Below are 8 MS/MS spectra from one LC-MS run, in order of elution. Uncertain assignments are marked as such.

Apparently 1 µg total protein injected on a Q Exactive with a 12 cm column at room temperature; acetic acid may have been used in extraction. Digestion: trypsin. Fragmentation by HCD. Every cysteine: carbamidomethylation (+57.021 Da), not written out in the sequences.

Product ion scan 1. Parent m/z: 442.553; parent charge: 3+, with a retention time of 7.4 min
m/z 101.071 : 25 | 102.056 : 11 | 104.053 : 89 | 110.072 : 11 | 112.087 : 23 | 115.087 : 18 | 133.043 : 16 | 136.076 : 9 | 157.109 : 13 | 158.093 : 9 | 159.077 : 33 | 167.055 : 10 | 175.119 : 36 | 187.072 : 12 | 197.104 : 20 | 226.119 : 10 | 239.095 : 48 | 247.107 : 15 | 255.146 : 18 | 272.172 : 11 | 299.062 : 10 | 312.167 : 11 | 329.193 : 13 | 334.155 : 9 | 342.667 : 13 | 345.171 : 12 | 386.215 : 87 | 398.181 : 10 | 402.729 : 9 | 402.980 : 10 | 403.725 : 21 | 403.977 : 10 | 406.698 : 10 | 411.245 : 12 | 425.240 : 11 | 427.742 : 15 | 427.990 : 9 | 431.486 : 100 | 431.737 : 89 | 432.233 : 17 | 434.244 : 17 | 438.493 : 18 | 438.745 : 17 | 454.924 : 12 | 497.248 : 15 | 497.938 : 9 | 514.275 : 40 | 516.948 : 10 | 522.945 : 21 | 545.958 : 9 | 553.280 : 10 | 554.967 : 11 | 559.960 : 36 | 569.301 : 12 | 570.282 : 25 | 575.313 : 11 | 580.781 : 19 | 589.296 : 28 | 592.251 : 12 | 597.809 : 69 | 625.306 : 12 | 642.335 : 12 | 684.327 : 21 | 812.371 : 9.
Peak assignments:
mz,ion
101.071,imm(Q)
104.053,imm(M)
112.087,imm(R-17)
157.109,y1-18
158.093,y1-17
175.119,y1
226.119,int(PQ)
255.146,y2-17
272.172,y2
312.167,y3-17
329.193,y3
334.155,b6-17^2+
342.667,b6^2+
345.171,b3
386.215,y4
398.181,b7-17^2+
406.698,b7^2+
497.248,y5-17
514.275,y5
569.301,y10^2+
570.282,b5
589.296,y11-17^2+
597.809,y11^2+
625.306,y6-17
642.335,y6
684.327,b6
Ranked matches:
  MGRPQNQQGGPR, 0.90
Modifications: none
Bonds covered: 10 of 11

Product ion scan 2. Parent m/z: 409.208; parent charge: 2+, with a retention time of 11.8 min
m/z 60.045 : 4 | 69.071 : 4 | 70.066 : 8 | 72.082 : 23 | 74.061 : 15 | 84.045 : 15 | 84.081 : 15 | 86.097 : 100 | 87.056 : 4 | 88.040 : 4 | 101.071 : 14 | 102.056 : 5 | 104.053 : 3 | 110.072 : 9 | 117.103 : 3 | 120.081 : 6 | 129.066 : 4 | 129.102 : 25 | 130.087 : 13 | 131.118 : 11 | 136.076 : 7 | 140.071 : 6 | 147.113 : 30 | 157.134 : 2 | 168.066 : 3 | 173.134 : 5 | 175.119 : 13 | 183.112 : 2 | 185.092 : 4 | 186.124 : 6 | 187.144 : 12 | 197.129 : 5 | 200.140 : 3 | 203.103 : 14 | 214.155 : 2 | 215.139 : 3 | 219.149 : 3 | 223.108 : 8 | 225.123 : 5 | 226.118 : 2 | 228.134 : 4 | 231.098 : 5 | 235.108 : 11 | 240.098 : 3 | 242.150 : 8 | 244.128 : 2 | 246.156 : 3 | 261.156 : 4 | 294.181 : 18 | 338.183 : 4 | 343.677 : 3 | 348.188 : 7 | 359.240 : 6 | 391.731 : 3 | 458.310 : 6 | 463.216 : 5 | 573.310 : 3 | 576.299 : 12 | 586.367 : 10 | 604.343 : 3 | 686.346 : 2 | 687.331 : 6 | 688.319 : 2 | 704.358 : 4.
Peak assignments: none made
Ranked matches: no confident match

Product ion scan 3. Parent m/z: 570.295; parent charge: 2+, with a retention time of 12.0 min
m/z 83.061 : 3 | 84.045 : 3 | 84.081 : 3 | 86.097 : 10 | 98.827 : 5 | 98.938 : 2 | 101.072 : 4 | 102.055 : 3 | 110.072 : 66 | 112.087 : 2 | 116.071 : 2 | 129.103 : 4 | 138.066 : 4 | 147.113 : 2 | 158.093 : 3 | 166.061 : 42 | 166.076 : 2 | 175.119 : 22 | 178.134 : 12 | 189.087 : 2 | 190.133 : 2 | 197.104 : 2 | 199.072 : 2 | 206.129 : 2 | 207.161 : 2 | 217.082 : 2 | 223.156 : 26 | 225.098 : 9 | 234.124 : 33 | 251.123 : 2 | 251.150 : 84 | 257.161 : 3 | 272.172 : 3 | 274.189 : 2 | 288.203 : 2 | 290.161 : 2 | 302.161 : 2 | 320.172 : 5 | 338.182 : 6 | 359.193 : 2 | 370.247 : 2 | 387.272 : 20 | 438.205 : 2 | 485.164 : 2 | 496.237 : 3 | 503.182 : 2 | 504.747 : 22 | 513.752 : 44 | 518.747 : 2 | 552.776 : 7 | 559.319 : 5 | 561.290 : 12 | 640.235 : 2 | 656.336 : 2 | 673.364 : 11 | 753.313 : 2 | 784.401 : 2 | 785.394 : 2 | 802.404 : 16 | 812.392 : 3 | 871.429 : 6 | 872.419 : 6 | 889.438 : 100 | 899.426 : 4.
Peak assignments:
mz,ion
84.045,imm(E-18)
86.097,imm(L/I)
102.055,imm(E)
110.072,imm(H)
112.087,imm(R-17)
158.093,y1-17
175.119,y1
189.087,int(SE-28)
197.104,int(HS-28)
199.072,int(SE-18)
217.082,int(SE)
223.156,a2
225.098,int(HS)
251.150,b2
257.161,y2-17
274.189,y2
320.172,b3-18
338.182,b3
370.247,y3-17
387.272,y3
504.747,y9-18^2+
513.752,y9^2+
559.319,y5
561.290,p-18^2+
656.336,y6-17
673.364,y6
753.313,b7
784.401,y7-18
802.404,y7
871.429,y8-18
872.419,y8-17
889.438,y8
Ranked matches:
  LHSENGDLVR, 0.99
Modifications: none
Bonds covered: 8 of 9

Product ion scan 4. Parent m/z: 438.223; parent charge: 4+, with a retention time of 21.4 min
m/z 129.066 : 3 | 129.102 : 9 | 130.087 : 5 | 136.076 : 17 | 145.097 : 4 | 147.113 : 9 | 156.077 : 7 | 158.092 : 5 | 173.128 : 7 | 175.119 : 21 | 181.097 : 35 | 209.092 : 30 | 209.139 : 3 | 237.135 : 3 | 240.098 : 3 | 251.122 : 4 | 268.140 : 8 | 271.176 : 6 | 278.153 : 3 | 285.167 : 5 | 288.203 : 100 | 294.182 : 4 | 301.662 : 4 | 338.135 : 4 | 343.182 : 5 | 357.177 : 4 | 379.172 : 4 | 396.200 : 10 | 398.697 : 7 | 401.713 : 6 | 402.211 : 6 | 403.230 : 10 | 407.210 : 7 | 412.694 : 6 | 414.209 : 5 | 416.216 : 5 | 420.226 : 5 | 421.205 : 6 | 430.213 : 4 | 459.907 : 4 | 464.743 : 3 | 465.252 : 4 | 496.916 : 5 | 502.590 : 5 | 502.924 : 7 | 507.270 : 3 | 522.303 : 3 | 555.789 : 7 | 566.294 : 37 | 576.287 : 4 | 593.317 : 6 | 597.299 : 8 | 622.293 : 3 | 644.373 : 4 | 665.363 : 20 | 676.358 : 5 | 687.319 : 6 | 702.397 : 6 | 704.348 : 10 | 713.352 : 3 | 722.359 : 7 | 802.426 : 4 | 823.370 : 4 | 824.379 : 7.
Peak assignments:
mz,ion
136.076,imm(Y)
158.092,y1-17
175.119,y1
209.092,b2-18
209.139,int(HV-28)
237.135,int(HV)
271.176,y2-17
285.167,int(QR)
288.203,y2
338.135,b3-18
396.200,int(EQR-18)
401.713,y6^2+
403.230,y3
414.209,int(EQR)
555.789,y9^2+
566.294,y4
622.293,b5-18
665.363,y5
802.426,y6
Ranked matches:
  EPEQRPPNHVYDLR, 0.99
Modifications: none
Bonds covered: 7 of 13

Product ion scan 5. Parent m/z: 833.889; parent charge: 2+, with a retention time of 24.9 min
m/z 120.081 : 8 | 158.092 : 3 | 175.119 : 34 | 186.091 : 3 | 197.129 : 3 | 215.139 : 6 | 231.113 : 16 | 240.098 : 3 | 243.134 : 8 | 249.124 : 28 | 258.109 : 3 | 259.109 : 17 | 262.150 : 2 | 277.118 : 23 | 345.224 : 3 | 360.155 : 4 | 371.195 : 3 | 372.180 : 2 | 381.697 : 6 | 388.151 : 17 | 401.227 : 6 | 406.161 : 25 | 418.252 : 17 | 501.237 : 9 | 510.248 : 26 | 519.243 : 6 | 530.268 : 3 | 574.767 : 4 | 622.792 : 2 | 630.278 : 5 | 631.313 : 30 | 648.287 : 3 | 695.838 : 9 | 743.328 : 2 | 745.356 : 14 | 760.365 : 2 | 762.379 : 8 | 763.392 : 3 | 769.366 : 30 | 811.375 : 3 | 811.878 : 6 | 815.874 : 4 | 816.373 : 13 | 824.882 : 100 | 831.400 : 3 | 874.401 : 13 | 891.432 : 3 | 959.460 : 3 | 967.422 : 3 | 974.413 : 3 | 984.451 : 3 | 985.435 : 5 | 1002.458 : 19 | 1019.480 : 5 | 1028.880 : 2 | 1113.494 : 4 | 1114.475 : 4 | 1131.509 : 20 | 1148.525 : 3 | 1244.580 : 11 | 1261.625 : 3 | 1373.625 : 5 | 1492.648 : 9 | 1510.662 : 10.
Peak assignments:
mz,ion
120.081,imm(F)
158.092,y1-17
175.119,y1
215.139,int(EL-28)
240.098,int(EQ-18)
243.134,int(EL)
249.124,a2
258.109,int(EQ)
259.109,b2-18
277.118,b2
371.195,int(LEQ)
381.697,y6^2+
388.151,b3-18
401.227,y3-17
406.161,b3
418.252,y3
501.237,b4-18
510.248,y8^2+
519.243,b4
530.268,y4-17
574.767,y9^2+
622.792,y10-17^2+
630.278,b5-18
631.313,y10^2+
648.287,b5
695.838,y11^2+
745.356,y6-17
760.365,y12-18^2+
762.379,y6
769.366,y12^2+
824.882,p-18^2+
874.401,y7-17
891.432,y7
1002.458,y8-17
1019.480,y8
1131.509,y9-17
1148.525,y9
1244.580,y10-17
1261.625,y10
1373.625,y11-17
1492.648,b12
Ranked matches:
  EFELEQENTESRR, 0.99
Modifications: none
Bonds covered: 9 of 12

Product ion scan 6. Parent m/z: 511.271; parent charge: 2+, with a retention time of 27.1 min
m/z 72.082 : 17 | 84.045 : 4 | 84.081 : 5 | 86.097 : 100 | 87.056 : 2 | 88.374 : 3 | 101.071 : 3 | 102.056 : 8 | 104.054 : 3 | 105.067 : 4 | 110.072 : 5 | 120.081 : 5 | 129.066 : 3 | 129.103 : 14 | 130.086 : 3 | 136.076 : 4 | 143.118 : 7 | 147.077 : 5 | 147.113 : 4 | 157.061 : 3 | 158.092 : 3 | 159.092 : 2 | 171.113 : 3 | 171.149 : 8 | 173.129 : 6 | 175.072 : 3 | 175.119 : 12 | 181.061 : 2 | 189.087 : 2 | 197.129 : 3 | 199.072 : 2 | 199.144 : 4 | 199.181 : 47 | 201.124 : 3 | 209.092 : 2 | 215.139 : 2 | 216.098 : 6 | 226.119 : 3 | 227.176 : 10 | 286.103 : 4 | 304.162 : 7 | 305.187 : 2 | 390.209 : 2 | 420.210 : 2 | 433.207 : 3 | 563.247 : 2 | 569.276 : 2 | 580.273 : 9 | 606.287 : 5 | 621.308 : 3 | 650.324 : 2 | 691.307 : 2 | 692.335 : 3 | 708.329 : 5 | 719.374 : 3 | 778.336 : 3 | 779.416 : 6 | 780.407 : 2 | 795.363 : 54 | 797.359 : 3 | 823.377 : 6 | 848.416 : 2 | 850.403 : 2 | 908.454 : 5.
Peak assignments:
mz,ion
84.045,imm(E-18)
86.097,imm(L/I)
101.071,imm(Q)
102.056,imm(E)
120.081,imm(F)
158.092,y1-17
173.129,int(IS-28)
175.119,y1
199.181,a2
201.124,int(IS)
216.098,int(SQ)
227.176,b2
304.162,y2
433.207,y3
563.247,y4-17
580.273,y4
691.307,y5-17
708.329,y5
778.336,y6-17
795.363,y6
908.454,y7
Ranked matches:
  LISQFEER, 0.99
Modifications: none
Bonds covered: 7 of 7
Probably mixed in: SSEIWDSAK [z=2] - y1 147.113, b2 175.072, y4 420.210, y5 606.287, y6 719.374, y7 848.416

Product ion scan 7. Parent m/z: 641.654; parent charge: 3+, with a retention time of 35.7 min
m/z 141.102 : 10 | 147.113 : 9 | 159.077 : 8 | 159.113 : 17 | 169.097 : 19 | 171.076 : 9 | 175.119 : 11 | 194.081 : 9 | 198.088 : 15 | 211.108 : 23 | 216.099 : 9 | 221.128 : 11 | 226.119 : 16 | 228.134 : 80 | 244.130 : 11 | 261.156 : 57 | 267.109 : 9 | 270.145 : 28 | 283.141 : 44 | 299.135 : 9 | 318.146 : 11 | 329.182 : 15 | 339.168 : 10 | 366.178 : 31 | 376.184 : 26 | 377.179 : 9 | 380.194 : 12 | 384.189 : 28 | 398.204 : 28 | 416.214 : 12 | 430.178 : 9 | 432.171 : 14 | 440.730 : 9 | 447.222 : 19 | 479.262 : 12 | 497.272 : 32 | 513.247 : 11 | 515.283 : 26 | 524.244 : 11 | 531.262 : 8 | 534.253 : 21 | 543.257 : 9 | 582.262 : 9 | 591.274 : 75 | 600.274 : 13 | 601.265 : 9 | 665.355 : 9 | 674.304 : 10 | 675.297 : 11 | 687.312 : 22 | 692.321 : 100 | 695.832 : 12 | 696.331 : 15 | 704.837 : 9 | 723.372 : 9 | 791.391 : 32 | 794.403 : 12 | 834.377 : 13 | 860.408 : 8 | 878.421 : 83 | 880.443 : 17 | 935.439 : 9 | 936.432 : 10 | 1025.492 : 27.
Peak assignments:
mz,ion
141.102,int(PA-28)
147.113,y1
159.077,int(TG)
169.097,int(PA)
198.088,int(NT-18)
211.108,b2-17
216.099,int(NT)
228.134,b2
244.130,y2-17
261.156,y2
283.141,int(PAN)
329.182,b3
376.184,y3
384.189,int(PANT)
398.204,b4-18
416.214,b4
447.222,y4
497.272,b5-18
513.247,y10^2+
515.283,b5
534.253,y5
591.274,y6
674.304,y7-18
675.297,y7-17
692.321,y7
695.832,y14-18^2+
696.331,y14-17^2+
704.837,y14^2+
791.391,y8
860.408,y9-18
878.421,y9
1025.492,y10
Ranked matches:
  VQTSVPANTFSVTGSADNK, 0.99
Modifications: none
Bonds covered: 14 of 18

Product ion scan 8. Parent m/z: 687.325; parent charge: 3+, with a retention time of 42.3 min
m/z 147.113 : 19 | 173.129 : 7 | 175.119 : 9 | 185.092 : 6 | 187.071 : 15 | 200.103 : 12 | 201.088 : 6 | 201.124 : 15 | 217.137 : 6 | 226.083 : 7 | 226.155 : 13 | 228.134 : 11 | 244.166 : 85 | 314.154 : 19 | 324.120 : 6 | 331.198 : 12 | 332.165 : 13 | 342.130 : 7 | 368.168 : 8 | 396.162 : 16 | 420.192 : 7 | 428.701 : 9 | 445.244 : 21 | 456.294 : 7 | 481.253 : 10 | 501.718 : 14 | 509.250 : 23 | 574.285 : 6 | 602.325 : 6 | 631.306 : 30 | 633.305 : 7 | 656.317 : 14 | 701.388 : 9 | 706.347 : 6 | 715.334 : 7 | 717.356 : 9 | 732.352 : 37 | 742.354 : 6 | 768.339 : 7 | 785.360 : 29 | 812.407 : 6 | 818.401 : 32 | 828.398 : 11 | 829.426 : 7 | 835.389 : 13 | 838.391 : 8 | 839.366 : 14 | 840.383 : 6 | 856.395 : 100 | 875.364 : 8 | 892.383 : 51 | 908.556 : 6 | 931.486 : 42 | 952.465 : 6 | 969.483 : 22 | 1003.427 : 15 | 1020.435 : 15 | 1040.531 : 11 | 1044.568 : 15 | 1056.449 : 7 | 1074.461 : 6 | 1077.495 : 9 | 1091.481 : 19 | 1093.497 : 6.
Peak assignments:
mz,ion
147.113,y1
185.092,int(SP)
187.071,int(GE)
200.103,int(AQ)
201.088,int(EA)
226.155,y2-18
244.166,y2
331.198,y3
368.168,a4
396.162,b4
420.192,b8-17^2+
428.701,b8^2+
445.244,y4
481.253,a5
501.718,y9-18^2+
509.250,b5
574.285,y5
631.306,y6
656.317,b6
715.334,b13^2+
732.352,y7
768.339,b7-17
785.360,b7
828.398,a8
838.391,b8-18
839.366,b8-17
856.395,b8
875.364,y8-17
892.383,y8
952.465,b9-17
969.483,b9
1003.427,y9-17
1020.435,y9
1074.461,y10-17
1091.481,y10
Ranked matches:
  NSGHLFEAIAQCTGENSPK, 0.99
Modifications: only the fixed ones
Bonds covered: 15 of 18